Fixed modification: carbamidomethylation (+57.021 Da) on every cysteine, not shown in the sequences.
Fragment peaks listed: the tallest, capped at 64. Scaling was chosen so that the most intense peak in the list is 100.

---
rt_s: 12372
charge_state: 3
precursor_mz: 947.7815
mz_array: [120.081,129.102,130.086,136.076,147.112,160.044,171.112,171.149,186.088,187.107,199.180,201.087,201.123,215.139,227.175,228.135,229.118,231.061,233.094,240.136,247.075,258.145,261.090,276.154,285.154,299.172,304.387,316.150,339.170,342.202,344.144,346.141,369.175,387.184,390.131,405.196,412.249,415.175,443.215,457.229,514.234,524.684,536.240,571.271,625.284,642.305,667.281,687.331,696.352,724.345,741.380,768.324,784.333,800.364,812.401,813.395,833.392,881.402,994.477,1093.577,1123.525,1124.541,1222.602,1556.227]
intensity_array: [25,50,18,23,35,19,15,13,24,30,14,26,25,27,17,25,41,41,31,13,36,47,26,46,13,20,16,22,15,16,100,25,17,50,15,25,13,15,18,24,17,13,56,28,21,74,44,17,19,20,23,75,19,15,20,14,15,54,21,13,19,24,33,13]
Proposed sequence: DDILNAVAEMSVM[+15.9949]DVVELITMMEEK, tentative, 60%; else DDILNAVAEM[+15.9949]SVMDVVELITMMEEK, tentative, 40%
From protein: Large ribosomal subunit protein bL12 (rplL, B4EYV0)
Protein positions: 6-30
Neutral mass: 2840.323 Da
Ions assigned (best match): y(1)-H2O 129.102, y(1)-NH3 130.086, y(1) 147.112, int. AV 171.112, int. NA 186.088, int. SV 187.107, int. IL-CO 199.180, int. AE 201.087, int. DI-CO 201.123, int. IT 215.139, int. IL 227.175, int. LN 228.135, int. DI 229.118, b(2) 231.061, int. TM 233.094, y(2)-H2O 258.145, int. EM 261.090, y(2) 276.154, int. NAV 285.154, int. LNA 299.172, a(3) 316.150, int. DIL 342.202, b(3) 344.144, y(3)-H2O 387.184, int. MEE 390.131, y(3) 405.196, int. DVVE 443.215, b(4) 457.229, y(4) 536.240, b(5) 571.271, b(6)-NH3 625.284, b(6) 642.305, y(5) 667.281, b(7)-NH3 724.345, b(7) 741.380, y(6) 768.324, b(8) 812.401, y(14)-NH3++ 833.392, y(7) 881.402, y(8) 994.477, y(9) 1123.525, y(10) 1222.602

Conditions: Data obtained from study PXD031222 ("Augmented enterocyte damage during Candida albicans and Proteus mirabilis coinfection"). Species listed for the study: Candida albicans and Proteus mirabilis HI4320. Protease used: trypsin. The measurements were made on Q Exactive HF.